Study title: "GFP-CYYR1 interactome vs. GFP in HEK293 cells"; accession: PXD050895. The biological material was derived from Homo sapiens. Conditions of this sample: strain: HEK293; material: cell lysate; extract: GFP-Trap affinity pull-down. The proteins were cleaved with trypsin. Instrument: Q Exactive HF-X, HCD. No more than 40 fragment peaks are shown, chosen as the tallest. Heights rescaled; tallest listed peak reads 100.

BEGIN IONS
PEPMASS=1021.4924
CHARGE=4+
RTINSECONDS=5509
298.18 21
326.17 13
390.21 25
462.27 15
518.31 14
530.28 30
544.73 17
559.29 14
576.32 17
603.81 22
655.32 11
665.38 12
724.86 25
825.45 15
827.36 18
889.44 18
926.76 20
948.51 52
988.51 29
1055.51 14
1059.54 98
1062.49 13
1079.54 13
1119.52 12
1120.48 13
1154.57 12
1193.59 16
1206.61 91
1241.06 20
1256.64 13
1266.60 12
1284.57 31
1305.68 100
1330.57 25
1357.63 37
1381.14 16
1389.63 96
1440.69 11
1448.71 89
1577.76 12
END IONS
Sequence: KIGYNPDTVAFVPISGWNGDNM[Oxidation]LEPSANMPWFKGWK (99%)
Modified residues: oxidation on M22 | Elemental formula: C189H272N46O52S2 | Monoisotopic mass: 4081.9495 Da | Intensity explained: 85% | Stretches of unproven order: K1-Y4, P6-T8, P13-I14, G16-W17, G19-L23, P25-A27, P30-W31, G34-K36
Marked peaks: 298.18 -> internal-PIS, 390.21 -> y3+, 462.27 -> b4+, 518.31 -> y4+, 530.28 -> b10++, 559.29 -> b5-NH3+, 576.32 -> b5+, 603.81 -> b11++, 655.32 -> internal-PISGWN, 665.38 -> y5+, 724.86 -> y12++, 889.44 -> b8+, 926.76 -> y24+++, 948.51 -> y7+, 988.51 -> b9+, 1059.54 -> b10+, 1062.49 -> y18++, 1079.54 -> y8+, 1119.52 -> y19++, 1193.59 -> y9+, 1206.61 -> b11+, 1241.06 -> y21++, 1284.57 -> y22++, 1305.68 -> b12+, 1357.63 -> b25-H2O++, 1381.14 -> y24-NH3++, 1389.63 -> y24++, 1448.71 -> y12+, 1577.76 -> y13+
Probably mixed in: NIILEEGKEILVGDVGQTVDDPYATFVK/3 at m/z 1021.53, with 825.45 -> y7+, 1055.51 -> y9+, 1154.57 -> y10+, 1440.69 -> y13+